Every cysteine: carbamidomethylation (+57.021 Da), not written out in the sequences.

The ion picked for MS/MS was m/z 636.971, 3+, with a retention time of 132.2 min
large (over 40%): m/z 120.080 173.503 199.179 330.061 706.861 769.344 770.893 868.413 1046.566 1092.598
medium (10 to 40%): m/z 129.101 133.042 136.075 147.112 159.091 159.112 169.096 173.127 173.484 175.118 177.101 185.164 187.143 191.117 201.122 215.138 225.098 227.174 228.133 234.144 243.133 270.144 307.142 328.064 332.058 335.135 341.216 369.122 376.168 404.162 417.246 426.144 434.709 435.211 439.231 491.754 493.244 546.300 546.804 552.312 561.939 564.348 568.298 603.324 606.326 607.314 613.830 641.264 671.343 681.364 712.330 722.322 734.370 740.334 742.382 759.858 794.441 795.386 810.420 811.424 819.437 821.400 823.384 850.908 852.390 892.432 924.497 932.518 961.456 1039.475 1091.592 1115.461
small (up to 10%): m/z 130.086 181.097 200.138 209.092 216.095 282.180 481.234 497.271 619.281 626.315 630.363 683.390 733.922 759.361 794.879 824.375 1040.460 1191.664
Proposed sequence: (pyro)-QPCGAADRFELELTYR
Match probability: 99%
From protein: Aminopeptidase B (Rnpep, Q8VCT3)
Species: Mus musculus
Measured neutral mass: 1907.891 Da
Residues the ladder does not order: Q1-P2, R8-E10, T14-Y15
Peaks accounted for:
  706.861 y11²⁺
  770.893 y13²⁺
  120.080 imm F
  681.364 y5
  175.118 y1
  850.908 y14²⁺
  742.382 y12²⁺
  552.312 y4
  369.122 b3
  671.343 y10²⁺
  613.830 y9²⁺
  794.441 y6
  1115.461 b10
  546.300 internal RFEL
  426.144 b4
  133.042 imm C(cam)
  439.231 y3
  136.075 imm Y
  209.092 b2
  181.097 a2
Likely co-fragmented peptide: LININVLSVCK [z=2] - y1 147.112, b2 227.174, y2 307.142, b3 341.216, y4 493.244, y5 606.326, y7 819.437, y8 932.518, y9 1046.566

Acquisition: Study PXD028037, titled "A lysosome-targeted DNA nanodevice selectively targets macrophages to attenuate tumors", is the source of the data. The biological source of the sample is Mus musculus. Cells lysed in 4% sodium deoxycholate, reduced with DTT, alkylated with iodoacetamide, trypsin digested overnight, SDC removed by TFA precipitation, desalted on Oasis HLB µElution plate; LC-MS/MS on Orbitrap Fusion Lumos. Protein digestion was performed with trypsin. Run on Orbitrap Fusion Lumos, fragmented with HCD.